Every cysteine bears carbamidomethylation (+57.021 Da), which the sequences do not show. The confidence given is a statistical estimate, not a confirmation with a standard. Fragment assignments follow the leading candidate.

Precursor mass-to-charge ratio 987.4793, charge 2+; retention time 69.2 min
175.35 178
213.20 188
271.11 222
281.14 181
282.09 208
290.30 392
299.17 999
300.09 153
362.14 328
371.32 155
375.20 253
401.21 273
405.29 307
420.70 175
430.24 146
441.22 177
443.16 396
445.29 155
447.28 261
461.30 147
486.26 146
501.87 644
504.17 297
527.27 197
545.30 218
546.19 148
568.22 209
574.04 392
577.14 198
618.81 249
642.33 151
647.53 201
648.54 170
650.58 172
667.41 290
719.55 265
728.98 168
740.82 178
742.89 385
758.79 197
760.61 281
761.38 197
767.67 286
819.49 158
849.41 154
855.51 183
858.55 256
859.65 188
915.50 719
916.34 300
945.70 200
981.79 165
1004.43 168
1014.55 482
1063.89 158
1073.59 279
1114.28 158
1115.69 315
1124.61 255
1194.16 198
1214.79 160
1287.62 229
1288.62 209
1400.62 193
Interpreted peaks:
  915.50 y9
  1014.55 y10
  574.04 b5
  362.14 b3
  1115.69 y11
  916.34 y9 M+1
  401.21 y3
  447.28 a4
  858.55 y8
  1400.62 y14
  175.35 y1
  1214.79 y12
Likeliest peptide: MDDIVADVTVGPATSTPER [0.98]
Theoretical neutral mass: 1972.9412 Da; Precursor mass error: +1.5 ppm; Share of listed intensity explained: 24%; Backbone bonds with an ion: 9 of 18; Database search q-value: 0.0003; Protein's organism: Methylorubrum extorquens; Neutral mass: 1972.944 Da

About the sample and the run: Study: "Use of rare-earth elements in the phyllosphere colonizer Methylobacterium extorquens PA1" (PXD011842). Sample organism: Methylorubrum extorquens PA1. Sample conditions: strain: PA1; material: bacterial cells. The peptides come from proteins digested with trypsin. Instrument used: Orbitrap Fusion. Fragmentation used: HCD. MS2 resolution: low (0.5 m/z tolerance).